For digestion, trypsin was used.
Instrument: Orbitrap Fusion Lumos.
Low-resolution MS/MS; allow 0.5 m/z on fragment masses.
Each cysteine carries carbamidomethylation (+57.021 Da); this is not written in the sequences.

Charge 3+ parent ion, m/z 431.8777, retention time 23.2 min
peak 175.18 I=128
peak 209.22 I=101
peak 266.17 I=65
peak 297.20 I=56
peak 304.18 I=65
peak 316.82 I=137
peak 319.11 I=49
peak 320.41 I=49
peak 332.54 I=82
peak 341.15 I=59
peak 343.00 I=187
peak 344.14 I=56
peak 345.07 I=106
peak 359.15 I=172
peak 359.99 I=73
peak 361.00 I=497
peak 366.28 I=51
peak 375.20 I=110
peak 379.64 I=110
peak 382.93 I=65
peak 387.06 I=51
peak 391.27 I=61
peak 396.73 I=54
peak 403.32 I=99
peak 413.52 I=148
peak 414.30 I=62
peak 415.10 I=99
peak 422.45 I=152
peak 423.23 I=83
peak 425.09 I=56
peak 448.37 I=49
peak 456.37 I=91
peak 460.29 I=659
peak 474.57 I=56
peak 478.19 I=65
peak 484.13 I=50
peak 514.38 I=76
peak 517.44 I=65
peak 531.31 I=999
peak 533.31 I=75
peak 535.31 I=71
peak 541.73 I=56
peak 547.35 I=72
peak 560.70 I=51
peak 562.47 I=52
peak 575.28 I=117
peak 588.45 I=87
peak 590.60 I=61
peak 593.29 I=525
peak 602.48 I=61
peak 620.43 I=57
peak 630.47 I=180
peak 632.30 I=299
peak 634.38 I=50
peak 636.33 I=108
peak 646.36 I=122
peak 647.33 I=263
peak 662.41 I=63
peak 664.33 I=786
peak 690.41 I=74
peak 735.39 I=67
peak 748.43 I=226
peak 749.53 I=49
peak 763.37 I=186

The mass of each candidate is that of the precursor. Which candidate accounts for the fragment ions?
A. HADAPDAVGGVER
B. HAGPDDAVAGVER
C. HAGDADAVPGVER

B fits best. Looking at matched b and y ions, we get 8 for A, 16 for B and 8 for C.

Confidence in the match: firm
Peak labels: y1 175.18 | b2 209.22 | b3 266.17 | b6 2+ 297.20 | y2 304.18 | y3 403.32 | y4 460.29 | b5 478.19 | y5 531.31 | b6-H2O 575.28 | b6 593.29 | y6 630.47 | b7-H2O 646.36 | b7 664.33 | b8 763.37